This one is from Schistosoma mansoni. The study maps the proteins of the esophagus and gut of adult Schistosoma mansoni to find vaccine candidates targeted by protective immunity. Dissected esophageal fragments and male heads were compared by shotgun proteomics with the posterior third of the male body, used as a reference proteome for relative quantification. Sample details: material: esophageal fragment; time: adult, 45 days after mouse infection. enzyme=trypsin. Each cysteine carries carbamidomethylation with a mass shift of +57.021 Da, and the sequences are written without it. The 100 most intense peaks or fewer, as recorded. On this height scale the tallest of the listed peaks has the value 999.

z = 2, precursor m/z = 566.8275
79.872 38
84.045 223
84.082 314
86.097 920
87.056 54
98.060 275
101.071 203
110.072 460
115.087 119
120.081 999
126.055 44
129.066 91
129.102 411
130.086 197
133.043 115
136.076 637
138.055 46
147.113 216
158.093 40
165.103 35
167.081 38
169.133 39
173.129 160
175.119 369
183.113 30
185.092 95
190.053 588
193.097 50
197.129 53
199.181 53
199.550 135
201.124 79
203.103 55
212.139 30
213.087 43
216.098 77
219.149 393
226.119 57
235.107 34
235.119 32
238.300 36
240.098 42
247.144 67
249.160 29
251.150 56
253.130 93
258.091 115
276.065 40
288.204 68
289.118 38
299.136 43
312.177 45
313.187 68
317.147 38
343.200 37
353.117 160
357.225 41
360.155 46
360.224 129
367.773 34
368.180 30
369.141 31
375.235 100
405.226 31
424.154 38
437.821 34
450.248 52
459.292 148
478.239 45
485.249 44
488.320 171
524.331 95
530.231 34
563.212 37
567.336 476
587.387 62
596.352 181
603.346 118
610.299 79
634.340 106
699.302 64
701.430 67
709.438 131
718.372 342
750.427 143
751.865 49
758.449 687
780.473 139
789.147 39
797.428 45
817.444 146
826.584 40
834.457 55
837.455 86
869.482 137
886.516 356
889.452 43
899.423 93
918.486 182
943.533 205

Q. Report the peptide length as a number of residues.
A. 10 residues in total.

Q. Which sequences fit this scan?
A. VFQGNVTVLR
Conf.: almost certain

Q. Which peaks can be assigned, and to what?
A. 175.12 -> y1 | 288.20 -> y2 | 488.32 -> y4 | 587.39 -> y5 | 701.43 -> y6 | 758.45 -> y7 | 886.52 -> y8 | 247.14 -> b2 | 158.09 -> y1-NH3 | 869.48 -> y8-NH3 | 219.15 -> a2 | 84.05 -> imm Q-NH3 | 86.10 -> imm L/I | 87.06 -> imm N | 101.07 -> imm Q | 120.08 -> imm F

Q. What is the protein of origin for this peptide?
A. Large ribosomal subunit protein bL21m (A0A5K4FF22), residues 183 to 192.

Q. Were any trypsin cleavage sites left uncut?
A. The peptide contains none.

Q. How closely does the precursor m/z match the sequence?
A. By calculation the m/z is 566.8273, which means an error of +0.4 ppm.